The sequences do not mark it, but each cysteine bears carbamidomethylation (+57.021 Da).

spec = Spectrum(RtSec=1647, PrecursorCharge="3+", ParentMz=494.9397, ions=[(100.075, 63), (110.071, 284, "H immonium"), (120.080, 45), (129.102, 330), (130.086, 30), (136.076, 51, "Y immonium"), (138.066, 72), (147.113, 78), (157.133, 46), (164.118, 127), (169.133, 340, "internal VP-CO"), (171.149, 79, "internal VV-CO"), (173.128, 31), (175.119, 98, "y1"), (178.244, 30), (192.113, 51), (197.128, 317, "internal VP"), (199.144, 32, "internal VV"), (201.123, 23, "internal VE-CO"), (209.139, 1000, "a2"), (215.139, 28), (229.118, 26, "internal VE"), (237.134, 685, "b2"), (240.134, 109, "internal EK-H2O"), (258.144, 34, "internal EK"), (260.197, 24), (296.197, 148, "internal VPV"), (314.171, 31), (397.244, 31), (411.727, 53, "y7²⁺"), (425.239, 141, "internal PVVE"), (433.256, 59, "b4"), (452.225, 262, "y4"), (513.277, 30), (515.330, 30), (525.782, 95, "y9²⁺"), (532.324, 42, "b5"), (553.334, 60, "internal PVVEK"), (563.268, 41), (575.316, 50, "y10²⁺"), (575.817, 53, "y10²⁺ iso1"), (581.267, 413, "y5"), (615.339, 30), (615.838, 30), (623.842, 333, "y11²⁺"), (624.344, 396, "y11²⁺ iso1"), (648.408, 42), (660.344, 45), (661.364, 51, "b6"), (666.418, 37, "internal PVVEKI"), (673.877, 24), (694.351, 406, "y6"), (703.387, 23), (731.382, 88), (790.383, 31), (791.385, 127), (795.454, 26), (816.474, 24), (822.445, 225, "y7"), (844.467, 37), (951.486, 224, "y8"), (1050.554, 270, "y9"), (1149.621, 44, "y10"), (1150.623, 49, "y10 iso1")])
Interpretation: HVPVVEKIEGGYR (almost certain, 99%)
Mods: none | Precursor error: -1.2 ppm | Cleavages seen: 9 of 12 | Observed mass: 1481.797 Da

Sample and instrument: Sample source (organism): Prevotella intermedia ATCC 25611 = DSM 20706. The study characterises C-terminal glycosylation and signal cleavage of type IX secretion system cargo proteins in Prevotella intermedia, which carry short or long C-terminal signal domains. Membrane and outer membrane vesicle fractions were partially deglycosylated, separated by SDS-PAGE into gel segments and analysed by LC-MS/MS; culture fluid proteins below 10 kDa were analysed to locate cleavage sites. Recorded for this sample: strain: ATCC 25611; medium: brain-heart infusion and tryptic soy broth with hemin, vitamin K and cysteine; time: 24 h growth. The proteins had been digested by trypsin. MS instrument: Orbitrap Fusion Lumos.